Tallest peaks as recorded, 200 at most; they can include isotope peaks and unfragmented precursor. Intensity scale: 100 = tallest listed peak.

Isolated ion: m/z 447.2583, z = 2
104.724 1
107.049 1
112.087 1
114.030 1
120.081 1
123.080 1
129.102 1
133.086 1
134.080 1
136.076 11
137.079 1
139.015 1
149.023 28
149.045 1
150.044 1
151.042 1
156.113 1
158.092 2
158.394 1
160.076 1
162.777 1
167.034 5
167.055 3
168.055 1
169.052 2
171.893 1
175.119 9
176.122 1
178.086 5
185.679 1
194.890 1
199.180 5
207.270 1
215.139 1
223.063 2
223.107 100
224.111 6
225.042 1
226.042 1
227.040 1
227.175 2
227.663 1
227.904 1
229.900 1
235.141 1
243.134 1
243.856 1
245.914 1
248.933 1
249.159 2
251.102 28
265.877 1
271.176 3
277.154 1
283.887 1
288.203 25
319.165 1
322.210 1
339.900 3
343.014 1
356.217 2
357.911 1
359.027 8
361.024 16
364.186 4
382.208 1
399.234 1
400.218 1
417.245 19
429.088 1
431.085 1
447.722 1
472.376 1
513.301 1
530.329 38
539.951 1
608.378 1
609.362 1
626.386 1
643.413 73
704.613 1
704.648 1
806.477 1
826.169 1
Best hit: SYLIEIR 0.99
Modifications: none
Error: +0.3 ppm
Matched intensity: 79%
Backbone bonds with an ion: 6 of 6
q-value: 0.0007
Organism: Synechocystis sp.
Neutral mass: 892.502 Da
Order not shown by the fragments: none
Marked peaks: y1 = 175.119, y2 = 288.203, y3 = 417.245, y4 = 530.329, y5 = 643.413, y5^2+ = 322.210, y6 = 806.477, b2 = 251.102, b3 = 364.186, y1-NH3 = 158.092, y2-NH3 = 271.176, y3-H2O = 399.234, y3-NH3 = 400.218, y4-NH3 = 513.301, y5-NH3 = 626.386, a2 = 223.107, internal LI-CO = 199.180, internal IE-CO = 215.139, internal LI = 227.175, internal IE = 243.134, internal YL-CO = 249.159, internal YL = 277.154, internal LIE = 356.217, imm. R-NH3 = 112.087, imm. Y = 136.076, imm. Y isotope = 137.079, y1 isotope = 176.122, a2 isotope = 224.111

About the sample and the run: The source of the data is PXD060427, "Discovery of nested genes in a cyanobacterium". Species of origin: Synechocystis sp. PCC 6803. Sample details: strain: PCC 6803 wild type; material: cells; genotype: wild type carrying rhamnose-inducible FLAG-tagged protein plasmid; medium: CD medium, high-density cultivation; time: 24 h after rhamnose induction; extract: anti-FLAG co-immunoprecipitation eluate. The peptides result from digestion with trypsin. The peptides were measured on Q Exactive HF. Where isotope peaks gave a fragment's charge, it was converted to its singly charged m/z.